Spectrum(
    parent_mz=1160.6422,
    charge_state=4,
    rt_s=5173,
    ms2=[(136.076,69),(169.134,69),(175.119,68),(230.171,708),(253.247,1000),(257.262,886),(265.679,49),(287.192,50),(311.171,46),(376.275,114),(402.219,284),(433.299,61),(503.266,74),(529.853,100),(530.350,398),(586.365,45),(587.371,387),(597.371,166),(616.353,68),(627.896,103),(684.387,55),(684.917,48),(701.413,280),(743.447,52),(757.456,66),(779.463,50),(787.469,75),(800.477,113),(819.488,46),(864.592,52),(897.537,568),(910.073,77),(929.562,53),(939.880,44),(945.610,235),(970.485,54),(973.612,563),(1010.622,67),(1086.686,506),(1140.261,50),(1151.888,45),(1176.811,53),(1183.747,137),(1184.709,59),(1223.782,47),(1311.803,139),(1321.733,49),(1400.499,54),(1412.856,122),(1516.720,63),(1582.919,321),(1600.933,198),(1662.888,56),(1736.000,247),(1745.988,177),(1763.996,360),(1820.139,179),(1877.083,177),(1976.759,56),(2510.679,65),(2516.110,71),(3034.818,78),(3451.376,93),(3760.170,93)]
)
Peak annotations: y1 +K[TMT6plex] at 376.275, y2 +G at 433.299, y3 +P at 530.350, y3^2 at 265.679, y4 +G at 587.371, y5 +N at 701.413, y6 +V at 800.477, y7 +P at 897.537, y8 +I at 1010.622, y15^2 at 910.073, b1 +[TMT6plex]-G at 287.192, b2 +D at 402.219, b3 +T at 503.266, b4 +I at 616.353, b5 +K[TMT6plex] at 973.612, b6 +L at 1086.686, b7 +P at 1183.747, b8^2 +A at 627.896, b9 +G at 1311.803, b10 +T at 1412.856, b11^2 +T at 757.456, b12 +S at 1600.933, b13 +Y at 1763.996, b14 +L at 1877.083, y5-17 at 684.387, b12-18 at 1582.919, b13-18 at 1745.988, a5 at 945.610, a13 at 1736.000, internal-PVN at 311.171, imm(Y) at 136.076, intact tag at 230.171
Sequences that fit:
* [TMT6plex]-GDTIK[TMT6plex]LPAGTTSYLVNQDDEEDLRLVDLVIPVNGPGK[TMT6plex] (prob. 99%)
PTMs: a TMT 6/10/11-plex tag on the N-terminus, a TMT 6/10/11-plex tag on K5 and a TMT 6/10/11-plex tag on K37
Monoisotopic mass: 4638.5365 Da
Error: +0.7 ppm
Bonds covered: 23 of 36
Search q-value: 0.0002
Observed mass: 4638.540 Da
Stretches of unproven order: V15-D22, L23-V29

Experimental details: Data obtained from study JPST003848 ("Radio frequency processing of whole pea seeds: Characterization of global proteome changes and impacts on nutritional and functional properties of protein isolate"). Organism(s): Lathyrus oleraceus subsp. oleraceus. Digestion was done with trypsin. These spectra were measured on Q Exactive.